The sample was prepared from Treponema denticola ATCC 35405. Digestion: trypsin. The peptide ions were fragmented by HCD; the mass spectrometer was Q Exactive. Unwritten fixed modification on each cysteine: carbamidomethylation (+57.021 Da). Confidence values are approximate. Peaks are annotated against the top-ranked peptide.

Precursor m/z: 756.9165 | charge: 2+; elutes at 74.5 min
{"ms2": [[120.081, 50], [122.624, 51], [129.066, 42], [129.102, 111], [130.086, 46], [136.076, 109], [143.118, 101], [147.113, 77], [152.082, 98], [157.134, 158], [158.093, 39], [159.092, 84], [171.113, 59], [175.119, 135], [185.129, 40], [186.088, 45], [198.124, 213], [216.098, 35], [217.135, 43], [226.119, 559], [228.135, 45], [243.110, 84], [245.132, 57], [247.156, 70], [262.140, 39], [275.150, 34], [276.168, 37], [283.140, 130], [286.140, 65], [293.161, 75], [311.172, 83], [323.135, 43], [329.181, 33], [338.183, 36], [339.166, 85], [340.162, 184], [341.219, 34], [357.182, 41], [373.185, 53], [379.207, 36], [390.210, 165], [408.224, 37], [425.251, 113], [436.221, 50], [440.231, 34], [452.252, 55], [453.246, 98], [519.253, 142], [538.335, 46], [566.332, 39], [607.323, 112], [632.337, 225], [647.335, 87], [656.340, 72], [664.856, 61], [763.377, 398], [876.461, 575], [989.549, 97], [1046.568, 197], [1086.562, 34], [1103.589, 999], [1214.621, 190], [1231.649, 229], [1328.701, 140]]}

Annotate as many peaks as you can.
143.12: int(GI-CO)
157.13: a2
158.09: y1-NH3
171.11: int(GI)
175.12: y1
185.13: b2
186.09: int(QG)
198.12: int(PQ-CO)
216.10: int(NT)
217.14: int(LM-CO)
226.12: int(PQ)
228.14: int(GGI)
243.11: int(QGG)
245.13: int(LM)
276.17: y2
283.14: int(PQG)
340.16: int(PQGG)
341.22: int(GGIL)
373.19: y3-NH3
390.21: y3
453.25: int(PQGGI)
519.25: y4
566.33: int(PQGGIL)
607.32: y11-H2O^2+
632.34: y5
656.34: y12-NH3^2+
664.86: y12^2+
763.38: y6
876.46: y7
989.55: y8
1046.57: y9
1086.56: y10-NH3
1103.59: y10
1214.62: y11-NH3
1231.65: y11
1328.70: y12

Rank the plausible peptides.
ALPQGGILMLENTR, 0.99